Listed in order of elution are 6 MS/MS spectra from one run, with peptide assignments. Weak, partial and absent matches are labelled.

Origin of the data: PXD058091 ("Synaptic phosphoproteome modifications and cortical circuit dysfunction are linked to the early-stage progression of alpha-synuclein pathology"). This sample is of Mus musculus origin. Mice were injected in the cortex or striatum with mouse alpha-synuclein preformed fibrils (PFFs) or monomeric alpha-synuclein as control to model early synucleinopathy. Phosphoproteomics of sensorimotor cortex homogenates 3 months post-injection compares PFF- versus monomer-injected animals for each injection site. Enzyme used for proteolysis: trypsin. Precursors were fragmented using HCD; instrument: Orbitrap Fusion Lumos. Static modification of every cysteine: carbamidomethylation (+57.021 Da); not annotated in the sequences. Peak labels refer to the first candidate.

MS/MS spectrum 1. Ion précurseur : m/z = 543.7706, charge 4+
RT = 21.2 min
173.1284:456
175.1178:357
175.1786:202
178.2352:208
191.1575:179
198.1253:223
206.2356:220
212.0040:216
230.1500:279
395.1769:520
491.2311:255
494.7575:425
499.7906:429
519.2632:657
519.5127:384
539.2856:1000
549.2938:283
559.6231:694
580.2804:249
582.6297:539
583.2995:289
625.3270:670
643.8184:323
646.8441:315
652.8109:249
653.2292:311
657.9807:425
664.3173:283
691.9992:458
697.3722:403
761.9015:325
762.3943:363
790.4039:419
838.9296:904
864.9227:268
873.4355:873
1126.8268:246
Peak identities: 175.1178 [y1 +R], 580.2804 [y6], 539.2856 [y10^2], 646.8441 [y12^2 +SK], 697.3722 [y13^2 +T], 761.9015 [y14^2 +E], 790.4039 [y15^2 +G], 838.9296 [y16^2 +P], 559.6231 [y16^3], 657.9807 [y18^3 +KS(+79.97)], 873.4355 [y17-H3PO4^2], 173.1284 [a2], 230.1500 [int(TK)]
First choice: VTKS(+79.97)PGETSKPRPFAGGGYR
Confidence: 0.90
Not ruled out: VT(+79.97)KSPGETSKPRPFAGGGYR (prob. 0.05)
Positional isomers that this scan does not fully resolve.
Calculated mass: 2171.0525 Da
Bond coverage: 9 of 19
Species: Mus musculus
Order taken from the database: V1-T2, K3-S4, S9-K10, P11-F14, A15-Y19

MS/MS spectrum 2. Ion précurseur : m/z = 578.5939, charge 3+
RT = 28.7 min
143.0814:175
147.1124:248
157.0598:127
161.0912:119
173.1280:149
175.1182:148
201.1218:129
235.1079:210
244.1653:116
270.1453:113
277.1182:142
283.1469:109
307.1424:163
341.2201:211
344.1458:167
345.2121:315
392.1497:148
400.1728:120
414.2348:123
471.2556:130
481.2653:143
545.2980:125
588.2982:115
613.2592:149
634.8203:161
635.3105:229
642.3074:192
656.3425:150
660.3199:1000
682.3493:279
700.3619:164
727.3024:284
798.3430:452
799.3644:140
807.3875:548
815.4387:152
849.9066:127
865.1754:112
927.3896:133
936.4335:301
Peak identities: 147.1124 [y1 +K], 345.2121 [y3 +PT], 613.2592 [y5 +TS(+79.97)], 727.3024 [y6 +N], 798.3430 [y7 +A], 927.3896 [y8 +E], 545.2980 [b5], 660.3199 [b6 +D], 807.3875 [b7 +F], 936.4335 [b8 +E], 414.2348 [y4-H3PO4], 700.3619 [y7-H3PO4], 642.3074 [b6-H2O], 173.1280 [int(TV-CO)], 201.1218 [int(TV)], 277.1182 [int(FE)], 344.1458 [int(VED)]
First choice: KSTVEDFEANTS(+79.97)PTK
Confidence: 0.95
Calculated mass: 1732.7557 Da
Bond coverage: 8 of 14
Species: Mus musculus
Order taken from the database: K1-E5, T11-S12, P13-T14

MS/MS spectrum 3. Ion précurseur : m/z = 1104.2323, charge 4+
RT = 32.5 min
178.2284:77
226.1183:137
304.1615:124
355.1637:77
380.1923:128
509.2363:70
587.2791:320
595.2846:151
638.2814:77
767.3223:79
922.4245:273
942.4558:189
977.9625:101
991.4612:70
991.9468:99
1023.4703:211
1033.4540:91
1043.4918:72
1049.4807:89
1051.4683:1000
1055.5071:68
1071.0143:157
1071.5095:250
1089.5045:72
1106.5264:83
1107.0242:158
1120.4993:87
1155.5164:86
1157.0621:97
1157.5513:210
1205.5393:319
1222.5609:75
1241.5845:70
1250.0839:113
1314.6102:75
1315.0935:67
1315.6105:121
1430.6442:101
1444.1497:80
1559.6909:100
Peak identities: 304.1615 [y2 +ER], 587.2791 [y5 +PGE], 1155.5164 [y21^2], 595.2846 [b5], 922.4245 [b8 +PTE], 1051.4683 [b9 +E], 1205.5393 [b11 +PG], 1430.6442 [b13 +PQ], 1559.6909 [b14 +E], 942.4558 [y17-H3PO4^2], 1071.0143 [y20-H3PO4^2], 1106.5264 [y21-H3PO4^2], 1157.0621 [y22-H3PO4^2], 1250.0839 [y24-H3PO4^2], 1314.6102 [y25-H3PO4^2], 1033.4540 [b9-H2O], 1023.4703 [a9], 226.1183 [int(PQ)], 355.1637 [int(PQE)], 380.1923 [int(PGPQ)], 509.2363 [int(PGPQE)], 638.2814 [int(PGPQEE)], 1071.5095 [y20-H3PO4^2 13C], 1107.0242 [y21-H3PO4^2 13C]
First choice: (-17.03)-QTPERPTEEPGPQEEEGETAGEAPQVHHAATERTS(+79.97)PGEER
Confidence: 0.75
Not ruled out: (-17.03)-QTPERPTEEPGPQEEEGETAGEAPQVHHAATERT(+79.97)SPGEER (prob. 0.10); (-17.03)-QTPERPTEEPGPQEEEGETAGEAPQVHHAAT(+79.97)ERTSPGEER (prob. 0.05)
Positional isomers that this scan does not fully resolve.
Species: Mus musculus

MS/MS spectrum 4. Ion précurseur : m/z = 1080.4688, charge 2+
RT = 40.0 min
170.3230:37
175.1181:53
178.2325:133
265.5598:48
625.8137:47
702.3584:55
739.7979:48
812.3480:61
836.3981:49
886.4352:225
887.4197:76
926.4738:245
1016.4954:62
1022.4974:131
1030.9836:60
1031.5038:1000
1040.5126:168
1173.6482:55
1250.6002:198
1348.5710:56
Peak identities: 175.1181 [y1 +R], 702.3584 [y8], 886.4352 [y10 +PS], 1348.5710 [y14], 812.3480 [b9], 1250.6002 [y14-H3PO4], 625.8137 [y14-H3PO4^2]
First choice: LGDPDGAGEPPST(+79.97)PSGLGAGGDR
Confidence: 0.40
Not ruled out: LGDPDGAGEPPS(+79.97)TPSGLGAGGDR (prob. 0.15)
Positional isomers that this scan does not fully resolve.

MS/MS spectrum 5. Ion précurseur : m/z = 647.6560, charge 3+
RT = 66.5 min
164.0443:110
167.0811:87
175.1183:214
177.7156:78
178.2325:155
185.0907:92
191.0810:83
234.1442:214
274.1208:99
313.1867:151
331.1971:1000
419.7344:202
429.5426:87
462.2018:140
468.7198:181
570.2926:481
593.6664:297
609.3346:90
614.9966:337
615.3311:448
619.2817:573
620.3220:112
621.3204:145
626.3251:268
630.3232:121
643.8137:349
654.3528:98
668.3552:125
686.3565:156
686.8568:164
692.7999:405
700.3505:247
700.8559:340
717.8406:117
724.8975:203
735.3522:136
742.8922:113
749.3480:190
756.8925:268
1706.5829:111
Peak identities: 234.1442 [y2 +SK], 331.1971 [y3 +P], 468.7198 [b7^2], 619.2817 [b10^2 +SVD], 692.7999 [b11^2 +M(+15.99)], 749.3480 [b12^2 +L], 313.1867 [y3-H2O], 686.8568 [y12-NH3^2], 419.7344 [b7-H3PO4^2], 570.2926 [b10-H3PO4^2], 643.8137 [b11-H3PO4^2], 700.3505 [b12-H3PO4^2], 756.8925 [b13-H3PO4^2], 614.9966 [p-H3PO4^3], 626.3251 [p-CH4SO^3], 167.0811 [int(PS-H2O)], 185.0907 [int(PS)], 615.3311 [p-H3PO4^3 13C], 700.8559 [b12-H3PO4^2 13C]
First choice: RS(+79.97)LDRLDSVDM(+15.99)LLPSK
Confidence: 0.85
Calculated mass: 1939.9438 Da
Bond coverage: 6 of 15
Species: Mus musculus
Order taken from the database: R1-D7, S8-D10, S15-K16

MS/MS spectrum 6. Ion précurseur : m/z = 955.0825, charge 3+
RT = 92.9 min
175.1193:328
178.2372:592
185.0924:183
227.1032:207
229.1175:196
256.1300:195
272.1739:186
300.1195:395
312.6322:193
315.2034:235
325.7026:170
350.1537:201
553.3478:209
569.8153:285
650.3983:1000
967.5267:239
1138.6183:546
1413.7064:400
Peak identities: 175.1193 [y1 +R], 272.1739 [y2 +P], 553.3478 [y5 +PAL], 650.3983 [y6 +P], 325.7026 [y6^2], 967.5267 [y9 +TSE], 1413.7064 [y13], 185.0924 [int(PS)], 227.1032 [int(EP)], 229.1175 [int(DI)], 300.1195 [int(PSD)]
First choice: TS(+79.97)FDQDSDVDIFPSDFTSEPPALPR
Confidence: 0.35
Not ruled out: TSFDQDS(+79.97)DVDIFPSDFTSEPPALPR (prob. 0.30); T(+79.97)SFDQDSDVDIFPSDFTSEPPALPR (prob. 0.20)
Positional isomers that this scan does not fully resolve.
Species: Mus musculus